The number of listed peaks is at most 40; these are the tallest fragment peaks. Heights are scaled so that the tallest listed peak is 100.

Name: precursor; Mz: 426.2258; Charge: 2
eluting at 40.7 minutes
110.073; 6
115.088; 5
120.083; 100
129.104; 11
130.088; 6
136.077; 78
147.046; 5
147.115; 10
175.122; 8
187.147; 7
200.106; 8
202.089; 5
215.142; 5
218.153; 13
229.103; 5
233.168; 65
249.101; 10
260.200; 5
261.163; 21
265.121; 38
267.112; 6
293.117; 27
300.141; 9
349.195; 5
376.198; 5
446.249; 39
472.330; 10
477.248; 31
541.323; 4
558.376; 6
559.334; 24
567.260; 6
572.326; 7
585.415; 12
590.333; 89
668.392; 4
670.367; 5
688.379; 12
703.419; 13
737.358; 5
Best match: YELPMAK, 99%
Elemental formula: C39H62N8O11S; Calculated monoisotopic mass: 850.4259 Da; Precursor mass error: +13.1 ppm; Cleavages seen: 6 of 6; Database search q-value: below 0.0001; Measured neutral mass: 850.437 Da; Residues the ladder does not order: none
Fragment ions:
m/z 129.104: y1-H2O
m/z 130.088: y1-NH3
m/z 136.077: imm. Y
m/z 147.115: y1
m/z 218.153: y2
m/z 265.121: a2
m/z 293.117: b2
m/z 300.141: PMA internal
m/z 349.195: y3
m/z 446.249: y4
m/z 559.334: y5
m/z 670.367: y6-H2O
m/z 688.379: y6

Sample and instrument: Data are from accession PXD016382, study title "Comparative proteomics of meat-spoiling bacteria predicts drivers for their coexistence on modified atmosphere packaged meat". The sample was digested using trypsin. Tandem mass spectra were obtained on Q Exactive HF-X by means of HCD fragmentation.